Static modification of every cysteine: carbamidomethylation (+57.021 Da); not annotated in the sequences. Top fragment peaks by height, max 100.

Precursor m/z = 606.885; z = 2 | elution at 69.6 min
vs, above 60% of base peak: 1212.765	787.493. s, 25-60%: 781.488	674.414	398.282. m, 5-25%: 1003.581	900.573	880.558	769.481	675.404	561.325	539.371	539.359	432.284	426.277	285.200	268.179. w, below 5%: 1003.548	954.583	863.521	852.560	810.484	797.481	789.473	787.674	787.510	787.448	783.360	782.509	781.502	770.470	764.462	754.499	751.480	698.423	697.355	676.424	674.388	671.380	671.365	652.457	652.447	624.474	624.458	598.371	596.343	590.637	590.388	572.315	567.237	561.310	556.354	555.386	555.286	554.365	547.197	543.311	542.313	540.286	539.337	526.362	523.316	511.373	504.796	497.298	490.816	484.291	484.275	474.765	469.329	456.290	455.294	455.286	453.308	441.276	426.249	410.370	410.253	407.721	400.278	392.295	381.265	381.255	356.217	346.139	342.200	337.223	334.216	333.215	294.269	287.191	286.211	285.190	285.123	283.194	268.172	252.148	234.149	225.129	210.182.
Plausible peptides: {"NLVVLIETALK": "about even, 50%"}
Observed mass: 1211.755 Da
Explained peaks: 787.493 is y7, 1212.765 is p, 398.282 is a4, 674.414 is y6, 781.488 is b7, 561.325 is y5, 539.359 is b5, 426.277 is b4, 432.284 is y4, 769.481 is y7-H2O, 764.462 is b7-NH3, 598.371 is p-NH3²⁺, 770.470 is y7-NH3, 543.311 is y5-H2O, 652.447 is b6

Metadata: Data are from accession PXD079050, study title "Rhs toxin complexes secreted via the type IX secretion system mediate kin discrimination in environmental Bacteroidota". Sample: Chryseobacterium nematophagum. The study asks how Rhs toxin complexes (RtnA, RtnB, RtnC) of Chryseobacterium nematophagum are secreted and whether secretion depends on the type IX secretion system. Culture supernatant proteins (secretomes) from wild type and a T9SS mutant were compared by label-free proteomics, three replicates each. Recorded for this sample: material: culture supernatant (secreted proteins); genotype: wild type; time: overnight culture; extract: TCA precipitation. Digestion of the proteins employed trypsin. Acquired on timsTOF HT.